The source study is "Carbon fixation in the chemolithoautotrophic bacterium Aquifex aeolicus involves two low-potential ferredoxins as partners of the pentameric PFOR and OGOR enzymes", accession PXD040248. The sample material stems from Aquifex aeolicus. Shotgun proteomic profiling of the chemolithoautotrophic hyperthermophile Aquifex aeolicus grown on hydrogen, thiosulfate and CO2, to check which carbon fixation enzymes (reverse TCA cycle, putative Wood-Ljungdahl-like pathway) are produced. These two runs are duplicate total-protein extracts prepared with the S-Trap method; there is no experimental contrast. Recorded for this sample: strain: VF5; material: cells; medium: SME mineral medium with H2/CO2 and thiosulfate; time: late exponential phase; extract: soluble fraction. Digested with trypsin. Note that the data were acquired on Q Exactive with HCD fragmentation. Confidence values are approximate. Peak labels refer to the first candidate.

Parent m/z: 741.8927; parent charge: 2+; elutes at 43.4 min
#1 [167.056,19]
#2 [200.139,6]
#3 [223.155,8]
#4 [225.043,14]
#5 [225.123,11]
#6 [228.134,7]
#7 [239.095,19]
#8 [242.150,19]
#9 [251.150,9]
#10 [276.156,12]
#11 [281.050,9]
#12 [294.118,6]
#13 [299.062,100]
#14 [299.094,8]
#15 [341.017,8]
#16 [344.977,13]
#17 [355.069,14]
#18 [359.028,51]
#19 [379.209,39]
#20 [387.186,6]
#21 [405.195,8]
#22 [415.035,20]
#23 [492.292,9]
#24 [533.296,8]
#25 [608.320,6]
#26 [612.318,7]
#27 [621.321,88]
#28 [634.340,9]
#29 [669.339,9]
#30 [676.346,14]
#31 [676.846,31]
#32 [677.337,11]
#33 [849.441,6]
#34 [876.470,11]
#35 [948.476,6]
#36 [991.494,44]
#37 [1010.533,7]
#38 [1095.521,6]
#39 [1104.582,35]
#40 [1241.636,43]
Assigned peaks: y2+ 276.16, y3+ 405.20, y4+ 533.30, y5+ 634.34, y7+ 876.47, y8+ 991.49, y9+ 1104.58, y10+ 1241.64, y10++ 621.32, b2+ 242.15, b3+ 379.21, b4+ 492.29, b7+ 849.44, y3-H2O+ 387.19, y10-H2O++ 612.32, y11-H2O++ 676.35, y11-NH3++ 676.85, b2-NH3+ 225.12, int HI-CO 223.16, int HI 251.15
Sequence: IQHIDELTKEEK
Confidence: confident
Modifications: none
Molecular formula: C64H107N17O23
Precursor error: -1.2 ppm
Intensity explained: 55%
Backbone bonds with an ion: 8 of 11
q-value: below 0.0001
Organism: Aquifex aeolicus
Measured neutral mass: 1481.771 Da
Order not fixed by the main ion series: I1-Q2, E6-L7, E11-K12